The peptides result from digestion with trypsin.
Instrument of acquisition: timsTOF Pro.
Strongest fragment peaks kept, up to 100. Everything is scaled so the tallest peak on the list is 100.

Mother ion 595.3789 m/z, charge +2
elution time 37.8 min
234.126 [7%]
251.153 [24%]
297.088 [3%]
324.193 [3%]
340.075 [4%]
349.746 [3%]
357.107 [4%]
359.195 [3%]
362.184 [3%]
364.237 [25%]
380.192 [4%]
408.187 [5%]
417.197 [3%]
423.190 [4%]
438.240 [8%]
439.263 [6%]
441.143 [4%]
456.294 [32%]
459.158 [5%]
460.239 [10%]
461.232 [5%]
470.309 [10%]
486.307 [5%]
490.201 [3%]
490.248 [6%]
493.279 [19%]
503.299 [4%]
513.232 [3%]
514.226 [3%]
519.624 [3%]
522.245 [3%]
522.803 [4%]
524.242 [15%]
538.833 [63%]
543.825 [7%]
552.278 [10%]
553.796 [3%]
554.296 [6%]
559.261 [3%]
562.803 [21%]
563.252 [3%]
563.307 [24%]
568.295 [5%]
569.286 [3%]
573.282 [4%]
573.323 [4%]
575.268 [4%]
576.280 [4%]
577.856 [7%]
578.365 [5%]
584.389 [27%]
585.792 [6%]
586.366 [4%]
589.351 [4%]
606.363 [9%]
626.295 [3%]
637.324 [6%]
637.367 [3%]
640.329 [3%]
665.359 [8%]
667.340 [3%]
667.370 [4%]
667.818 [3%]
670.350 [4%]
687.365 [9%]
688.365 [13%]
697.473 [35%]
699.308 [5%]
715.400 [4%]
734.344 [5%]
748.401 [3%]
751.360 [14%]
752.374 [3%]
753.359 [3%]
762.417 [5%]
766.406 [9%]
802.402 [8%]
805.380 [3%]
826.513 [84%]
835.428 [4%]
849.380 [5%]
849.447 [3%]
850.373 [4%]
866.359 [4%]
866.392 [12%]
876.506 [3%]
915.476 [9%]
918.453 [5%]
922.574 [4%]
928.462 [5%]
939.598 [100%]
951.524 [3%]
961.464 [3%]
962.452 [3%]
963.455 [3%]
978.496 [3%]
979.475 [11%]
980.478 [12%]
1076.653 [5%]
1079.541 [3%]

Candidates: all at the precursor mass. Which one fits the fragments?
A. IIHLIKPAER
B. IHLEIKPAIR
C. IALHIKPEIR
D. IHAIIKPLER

Option B: IHLEIKPAIR. The b and y ions that match come to 4 for A, 12 for B, 2 for C and 5 for D.

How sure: 0.99
Annotation: 251.153 [b2] | 362.184 [int HLE-18] | 364.237 [b3] | 380.192 [int HLE] | 439.263 [y4-17] | 456.294 [y4] | 470.309 [y8^2] | 493.279 [b4] | 538.833 [y9^2] | 578.365 [a5] | 584.389 [y5] | 586.366 [p-18^2] | 606.363 [b5] | 697.473 [y6] | 826.513 [y7] | 922.574 [y8-17] | 939.598 [y8] | 1076.653 [y9]